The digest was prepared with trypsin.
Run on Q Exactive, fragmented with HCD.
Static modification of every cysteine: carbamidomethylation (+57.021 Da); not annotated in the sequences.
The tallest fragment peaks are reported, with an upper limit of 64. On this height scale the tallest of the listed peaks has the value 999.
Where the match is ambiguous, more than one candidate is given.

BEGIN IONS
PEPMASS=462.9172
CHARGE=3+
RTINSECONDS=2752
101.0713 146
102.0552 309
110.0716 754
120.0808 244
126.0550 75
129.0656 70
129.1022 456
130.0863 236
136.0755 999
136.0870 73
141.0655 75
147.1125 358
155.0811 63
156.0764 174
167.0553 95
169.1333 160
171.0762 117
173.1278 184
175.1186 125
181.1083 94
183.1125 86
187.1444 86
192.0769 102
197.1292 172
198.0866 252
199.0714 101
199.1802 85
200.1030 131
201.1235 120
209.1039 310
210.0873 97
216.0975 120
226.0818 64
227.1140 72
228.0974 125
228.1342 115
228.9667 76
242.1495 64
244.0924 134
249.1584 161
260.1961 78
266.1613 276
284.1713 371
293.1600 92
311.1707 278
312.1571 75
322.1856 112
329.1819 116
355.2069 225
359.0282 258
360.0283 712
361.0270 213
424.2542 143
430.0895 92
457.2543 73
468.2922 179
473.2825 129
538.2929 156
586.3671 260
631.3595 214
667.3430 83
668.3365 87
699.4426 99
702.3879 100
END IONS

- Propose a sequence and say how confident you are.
  QSILNEAYLAHK (0.99)

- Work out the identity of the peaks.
  y1+ +K	147.1125
y2+ +H	284.1713
y3+ +A	355.2069
y4+ +L	468.2922
y5+ +Y	631.3595
y6+ +A	702.3879
b2+ +QS	216.0975
b3+ +I	329.1819
y1-H2O+	129.1022
y1-NH3+	130.0863
y2-H2O+	266.1613
b2-H2O+	198.0866
b2-NH3+	199.0714
b3-H2O+	311.1707
b3-NH3+	312.1571
b4-H2O+	424.2542
b5-H2O+	538.2929
b6-H2O+	667.3430
a1+	101.0713
int(SI-CO)	173.1278
int(AH-CO)	181.1083
int(SI-H2O)	183.1125
int(SI)	201.1235
int(AH)	209.1039
int(NE-H2O)	226.0818
int(LN)	228.1342
int(NE)	244.0924
int(LAH)	322.1856
imm E	102.0552
imm H	110.0716
imm Y	136.0755